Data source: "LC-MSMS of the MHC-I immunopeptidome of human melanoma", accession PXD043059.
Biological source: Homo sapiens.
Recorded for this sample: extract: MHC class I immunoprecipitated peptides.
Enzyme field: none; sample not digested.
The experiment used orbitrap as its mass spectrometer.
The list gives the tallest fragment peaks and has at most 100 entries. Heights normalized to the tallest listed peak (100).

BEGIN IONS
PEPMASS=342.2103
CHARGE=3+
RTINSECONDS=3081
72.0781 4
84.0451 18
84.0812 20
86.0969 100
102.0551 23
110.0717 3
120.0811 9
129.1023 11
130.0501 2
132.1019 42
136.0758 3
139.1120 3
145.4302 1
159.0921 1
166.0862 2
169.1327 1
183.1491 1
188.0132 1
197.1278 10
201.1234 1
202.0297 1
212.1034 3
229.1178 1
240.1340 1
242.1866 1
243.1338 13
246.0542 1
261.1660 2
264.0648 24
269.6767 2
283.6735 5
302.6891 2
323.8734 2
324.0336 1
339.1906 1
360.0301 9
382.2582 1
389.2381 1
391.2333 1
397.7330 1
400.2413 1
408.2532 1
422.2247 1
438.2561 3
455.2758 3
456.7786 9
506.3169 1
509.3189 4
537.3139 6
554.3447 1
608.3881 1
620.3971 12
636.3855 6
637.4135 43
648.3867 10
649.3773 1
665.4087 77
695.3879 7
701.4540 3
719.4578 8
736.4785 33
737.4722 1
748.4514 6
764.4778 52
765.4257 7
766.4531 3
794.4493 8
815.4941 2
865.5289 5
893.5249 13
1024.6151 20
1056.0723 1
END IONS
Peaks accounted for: 84.0451 is immonium E-H2O, 84.0812 is immonium K-NH3, 86.0969 is immonium L/I, 102.0551 is immonium E, 132.1019 is y1, 169.1327 is internal PV-CO, 197.1278 is internal PV, 201.1234 is internal VE-CO, 229.1178 is internal VE, 243.1338 is y2-H2O, 283.6735 is b5²⁺, 382.2582 is b3, 391.2333 is y7-H2O²⁺, 400.2413 is y7²⁺, 438.2561 is b8-H2O²⁺, 537.3139 is internal PRSPV, 636.3855 is internal PRSPVV, 637.4135 is a6, 648.3867 is b6-NH3, 665.4087 is b6, 736.4785 is a7, 764.4778 is b7, 865.5289 is a8, 893.5249 is b8, 1024.6151 is parent
Top hit: KPRSPVVEL
Chance of being right: 99%
PTMs: none | Theoretical neutral mass: 1023.6077 Da | Precursor error: +1.4 ppm | Explained intensity: 74% | Cleavages seen: 6 of 8 | Neutral mass: 1023.609 Da